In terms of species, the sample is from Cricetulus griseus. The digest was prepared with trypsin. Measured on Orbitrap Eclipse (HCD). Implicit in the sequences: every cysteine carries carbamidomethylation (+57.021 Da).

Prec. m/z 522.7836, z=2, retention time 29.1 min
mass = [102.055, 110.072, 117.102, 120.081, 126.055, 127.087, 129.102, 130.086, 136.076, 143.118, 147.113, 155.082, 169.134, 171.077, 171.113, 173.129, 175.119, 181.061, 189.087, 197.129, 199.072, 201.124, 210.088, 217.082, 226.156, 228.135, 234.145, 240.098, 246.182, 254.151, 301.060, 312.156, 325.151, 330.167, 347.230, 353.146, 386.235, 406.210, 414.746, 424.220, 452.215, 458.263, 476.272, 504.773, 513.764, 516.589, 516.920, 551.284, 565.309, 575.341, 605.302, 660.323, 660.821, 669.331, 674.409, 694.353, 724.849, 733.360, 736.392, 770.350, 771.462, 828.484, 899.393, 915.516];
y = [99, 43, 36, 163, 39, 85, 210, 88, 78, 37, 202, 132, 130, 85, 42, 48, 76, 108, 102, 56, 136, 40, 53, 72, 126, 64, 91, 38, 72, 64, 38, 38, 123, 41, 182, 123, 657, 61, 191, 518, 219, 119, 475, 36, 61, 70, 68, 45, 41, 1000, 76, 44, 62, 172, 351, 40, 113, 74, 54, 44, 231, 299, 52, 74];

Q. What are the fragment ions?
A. 147.113 y1, 246.182 y2, 347.230 y3, 476.272 y4, 575.341 y5, 674.409 y6, 771.462 y7, 386.235 y7^2+, 828.484 y8, 414.746 y8^2+, 915.516 y9, 458.263 y9^2+, 217.082 b2, 129.102 y1-18, 130.086 y1-17, 199.072 b2-18, 353.146 b4-18, 452.215 b5-18, 551.284 b6-18, 102.055 a1, 189.087 a2, 127.087 int GP-28, 155.082 int GP, 169.134 int PV-28, 173.129 int TV-28, 197.129 int PV, 201.124 int TV, 254.151 int GPV, 312.156 int VET-18, 330.167 int VET

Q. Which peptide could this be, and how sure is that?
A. ESGPVVETVK, 99%